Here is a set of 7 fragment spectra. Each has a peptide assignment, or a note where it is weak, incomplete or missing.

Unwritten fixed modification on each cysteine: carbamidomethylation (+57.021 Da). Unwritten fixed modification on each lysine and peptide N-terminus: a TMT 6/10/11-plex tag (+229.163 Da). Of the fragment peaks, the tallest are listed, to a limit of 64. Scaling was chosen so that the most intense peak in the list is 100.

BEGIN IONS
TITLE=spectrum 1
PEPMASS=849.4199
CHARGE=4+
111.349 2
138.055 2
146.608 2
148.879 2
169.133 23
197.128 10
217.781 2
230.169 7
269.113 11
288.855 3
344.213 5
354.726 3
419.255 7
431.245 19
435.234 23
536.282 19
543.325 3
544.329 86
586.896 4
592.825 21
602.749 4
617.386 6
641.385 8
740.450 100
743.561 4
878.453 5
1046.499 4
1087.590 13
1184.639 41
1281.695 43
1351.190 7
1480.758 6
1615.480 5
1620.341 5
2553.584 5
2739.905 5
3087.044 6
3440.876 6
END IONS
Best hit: NSLPVPVLETYNTCDT(+79.97)PPPLNNLTPYR (very low) or NSLPVPVLET(+79.97)YNTCDTPPPLNNLTPYR (very low) or NSLPVPVLETY(+79.97)NTCDTPPPLNNLTPYR (very low) or NSLPVPVLETYNT(+79.97)CDTPPPLNNLTPYR (very low)
The peaks do not settle the modification site.
Taxon: Homo sapiens
Fragment annotation (top candidate):
169.133 internal PV-CO
197.128 internal PV
230.169 intact tag
344.213 b1
431.245 b2
435.234 y3
536.282 y4
544.329 b3
592.825 y10++
641.385 b4
740.450 b5
1087.590 y9
1184.639 y10
1281.695 y11

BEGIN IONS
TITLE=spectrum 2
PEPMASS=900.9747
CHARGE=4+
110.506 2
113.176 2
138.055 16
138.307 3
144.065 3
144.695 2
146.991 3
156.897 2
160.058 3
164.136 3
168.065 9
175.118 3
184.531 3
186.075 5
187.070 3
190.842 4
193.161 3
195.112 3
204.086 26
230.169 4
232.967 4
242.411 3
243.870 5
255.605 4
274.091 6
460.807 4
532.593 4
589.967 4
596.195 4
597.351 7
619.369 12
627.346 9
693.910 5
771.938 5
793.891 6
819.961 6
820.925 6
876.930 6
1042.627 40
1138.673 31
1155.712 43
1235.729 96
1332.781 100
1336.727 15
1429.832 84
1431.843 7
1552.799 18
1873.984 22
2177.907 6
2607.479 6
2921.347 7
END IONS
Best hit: SKGS(+79.97)LEITESQSADAEPPPPPKPDLSR (low) or S(+79.97)KGSLEITESQSADAEPPPPPKPDLSR (low)
The peaks do not settle the modification site.
Taxon: Homo sapiens
Fragment annotation (top candidate):
175.118 y1
187.070 internal AD
195.112 internal PP
230.169 intact tag
627.346 b7++
1042.627 b6-H3PO4
1138.673 y8
1155.712 b7-H3PO4
1235.729 y9
1332.781 y10
1336.727 b8-H2O
1429.832 y11
1552.799 b10-H2O
1873.984 b14-H3PO4

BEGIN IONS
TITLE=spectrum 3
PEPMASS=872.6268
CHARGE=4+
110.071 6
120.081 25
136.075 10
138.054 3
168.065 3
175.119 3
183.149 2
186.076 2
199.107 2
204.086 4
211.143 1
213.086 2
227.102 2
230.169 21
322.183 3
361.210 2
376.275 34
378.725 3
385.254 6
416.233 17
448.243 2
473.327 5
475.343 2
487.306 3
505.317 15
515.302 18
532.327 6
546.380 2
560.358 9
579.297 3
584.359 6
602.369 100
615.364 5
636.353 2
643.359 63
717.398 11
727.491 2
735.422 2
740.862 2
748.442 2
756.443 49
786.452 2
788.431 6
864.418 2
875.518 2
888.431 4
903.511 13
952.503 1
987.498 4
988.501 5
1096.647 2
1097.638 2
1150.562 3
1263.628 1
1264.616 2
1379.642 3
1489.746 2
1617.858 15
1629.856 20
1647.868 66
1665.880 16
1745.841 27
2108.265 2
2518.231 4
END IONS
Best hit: ADVQLFMDDDS(+79.97)YSHHS(+79.97)GLEYADPEK (very low) or ADVQLFMDDDSYS(+79.97)HHS(+79.97)GLEYADPEK (very low) or ADVQLFMDDDSY(+79.97)SHHS(+79.97)GLEYADPEK (very low) or ADVQLFMDDDS(+79.97)YS(+79.97)HHSGLEYADPEK (very low)
The peaks do not settle the modification site.
Fragment annotation (top candidate):
110.071 imm. H
120.081 imm. F
136.075 imm. Y
199.107 internal PE-CO
213.086 internal DP
227.102 internal PE
230.169 intact tag
376.275 y1
416.233 b2
487.306 a3
505.317 y2
515.302 b3
584.359 y3-H2O
602.369 y3
615.364 a4
643.359 b4
717.398 y4
756.443 b5
788.431 y5
875.518 a6
903.511 b6
1264.616 b9
1379.642 b10

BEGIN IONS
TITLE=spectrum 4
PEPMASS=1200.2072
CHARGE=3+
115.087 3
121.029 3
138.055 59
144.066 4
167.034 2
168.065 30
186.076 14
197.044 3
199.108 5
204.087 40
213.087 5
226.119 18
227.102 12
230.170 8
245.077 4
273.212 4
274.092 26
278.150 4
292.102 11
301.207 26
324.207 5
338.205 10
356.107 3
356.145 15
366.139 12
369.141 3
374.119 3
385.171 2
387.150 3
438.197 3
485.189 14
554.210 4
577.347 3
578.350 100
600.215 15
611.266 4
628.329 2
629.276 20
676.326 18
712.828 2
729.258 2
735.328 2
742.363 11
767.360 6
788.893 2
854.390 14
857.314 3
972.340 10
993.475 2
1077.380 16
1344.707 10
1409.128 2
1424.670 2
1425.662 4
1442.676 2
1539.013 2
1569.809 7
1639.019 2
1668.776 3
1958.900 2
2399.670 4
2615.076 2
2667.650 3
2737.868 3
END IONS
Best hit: APPT(+79.97)PPPSTDTAPQPDSSLEILPEEEDEGADS (low)
Fragment annotation:
230.170 intact tag
273.212 a1
301.207 b1
356.107 internal EED-H2O
356.145 internal PEE
374.119 internal EED
385.171 internal DTAP
387.150 internal PDSS
438.197 internal PQPD
485.189 internal PEEE
578.350 b4-H3PO4
600.215 internal PEEED
629.276 internal PDSSLE
676.326 b4
729.258 internal PEEEDE
1077.380 y10
1344.707 b12-H3PO4
1424.670 b12-H2O
1425.662 b12-H2O iso1
1442.676 b12
1569.809 b14-H3PO4
2615.076 y25-NH3

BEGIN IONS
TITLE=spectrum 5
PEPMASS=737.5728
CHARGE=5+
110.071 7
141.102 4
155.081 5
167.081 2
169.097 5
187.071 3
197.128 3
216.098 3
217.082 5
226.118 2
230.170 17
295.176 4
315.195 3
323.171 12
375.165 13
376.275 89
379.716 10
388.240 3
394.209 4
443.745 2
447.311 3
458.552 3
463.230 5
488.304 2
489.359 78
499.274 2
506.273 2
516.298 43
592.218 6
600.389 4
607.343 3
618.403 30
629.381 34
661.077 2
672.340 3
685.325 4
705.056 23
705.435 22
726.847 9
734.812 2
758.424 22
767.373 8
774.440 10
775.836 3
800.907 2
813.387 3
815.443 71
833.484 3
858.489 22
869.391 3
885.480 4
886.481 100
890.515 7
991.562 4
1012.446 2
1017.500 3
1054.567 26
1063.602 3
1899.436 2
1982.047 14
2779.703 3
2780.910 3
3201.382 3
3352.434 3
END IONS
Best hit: TGQLEGAPAPGPAAS(+79.97)PQTLDHSGATATGGASELK (low) or TGQLEGAPAPGPAASPQTLDHS(+79.97)GATATGGASELK (very low) or TGQLEGAPAPGPAASPQTLDHSGAT(+79.97)ATGGASELK (very low) or TGQLEGAPAPGPAASPQT(+79.97)LDHSGATATGGASELK (very low)
The peaks do not settle the modification site.
Taxon: Homo sapiens
Fragment annotation (top candidate):
110.071 imm. H
141.102 internal AP-CO
155.081 internal PG
169.097 internal AP
187.071 internal EG
216.098 internal SGA
217.082 internal SE
226.118 internal PQ
230.170 intact tag
323.171 internal PAPG
376.275 y1
388.240 b2
394.209 internal PGPAA
488.304 a3
489.359 y2
499.274 b3-NH3
516.298 b3
600.389 y3-H2O
618.403 y3
629.381 b4
705.435 y4
758.424 b5
815.443 b6
833.484 y6
858.489 a7
886.481 b7
890.515 y7
991.562 y8
1054.567 b9

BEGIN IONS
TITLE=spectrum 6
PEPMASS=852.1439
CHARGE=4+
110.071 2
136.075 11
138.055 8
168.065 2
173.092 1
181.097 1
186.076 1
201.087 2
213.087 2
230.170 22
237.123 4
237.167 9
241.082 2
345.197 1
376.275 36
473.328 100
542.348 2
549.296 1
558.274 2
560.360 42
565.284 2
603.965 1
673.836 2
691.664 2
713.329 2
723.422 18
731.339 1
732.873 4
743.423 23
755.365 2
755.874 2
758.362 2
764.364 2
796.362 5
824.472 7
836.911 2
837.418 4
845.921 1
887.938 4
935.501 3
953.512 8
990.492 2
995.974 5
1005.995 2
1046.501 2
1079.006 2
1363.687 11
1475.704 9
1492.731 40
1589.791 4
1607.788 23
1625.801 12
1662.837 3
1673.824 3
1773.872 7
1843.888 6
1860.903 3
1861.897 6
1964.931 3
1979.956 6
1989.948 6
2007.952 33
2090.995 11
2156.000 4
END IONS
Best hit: IERDS(+79.97)REHEEPTTSEM(+15.99)AEETYSPK (very high)
Backbone bonds with an ion: 8 of 23
Taxon: Homo sapiens
Fragment annotation:
110.071 imm. H
136.075 imm. Y
173.092 internal AE-CO
201.087 internal AE
230.170 intact tag
237.167 y2++
376.275 y1
473.328 y2
542.348 y3-H2O
549.296 b7-H3PO4++
560.360 y3
723.422 y4
731.339 b9++
743.423 b4
824.472 y5
845.921 b12-H3PO4++
935.501 y6-H2O
953.512 y6
1363.687 b9-H3PO4
1492.731 b10-H3PO4
1589.791 b11-H3PO4
2007.952 b15-H3PO4

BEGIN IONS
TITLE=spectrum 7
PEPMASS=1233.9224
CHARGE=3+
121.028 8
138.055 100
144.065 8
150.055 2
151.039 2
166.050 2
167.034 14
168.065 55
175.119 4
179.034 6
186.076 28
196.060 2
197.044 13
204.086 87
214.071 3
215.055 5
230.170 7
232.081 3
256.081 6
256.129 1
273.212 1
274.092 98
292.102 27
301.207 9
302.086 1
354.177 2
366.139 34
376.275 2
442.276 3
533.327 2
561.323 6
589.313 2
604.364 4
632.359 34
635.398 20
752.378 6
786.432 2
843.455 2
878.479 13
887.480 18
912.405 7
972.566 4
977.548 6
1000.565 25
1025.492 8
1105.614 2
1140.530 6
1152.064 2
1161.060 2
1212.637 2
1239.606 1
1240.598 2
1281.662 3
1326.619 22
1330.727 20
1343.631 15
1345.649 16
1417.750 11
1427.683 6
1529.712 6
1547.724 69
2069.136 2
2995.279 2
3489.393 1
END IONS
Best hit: APYAPGTLPDS(+79.97)PPDSGSEAYSPQQVNEPHLLR (high)
Backbone bonds with an ion: 15 of 31
Taxon: Homo sapiens
Fragment annotation:
175.119 y1
230.170 intact tag
256.129 internal PGT
273.212 a1
301.207 b1
354.177 internal PQQ
533.327 a3
561.323 b3
604.364 a4
632.359 b4
635.398 y5
786.432 b6
878.479 y7
887.480 b7
972.566 a8
977.548 y8
1000.565 b8
1105.614 y9
1152.064 y21-H2O++
1161.060 y21++
1212.637 b10
1281.662 b11-H3PO4
1330.727 y11
1417.750 y12

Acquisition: The sample was sourced from Homo sapiens. The sample was digested using trypsin. Instrument: Q Exactive. Fragments with a clear isotope pattern were recalculated as singly charged ions.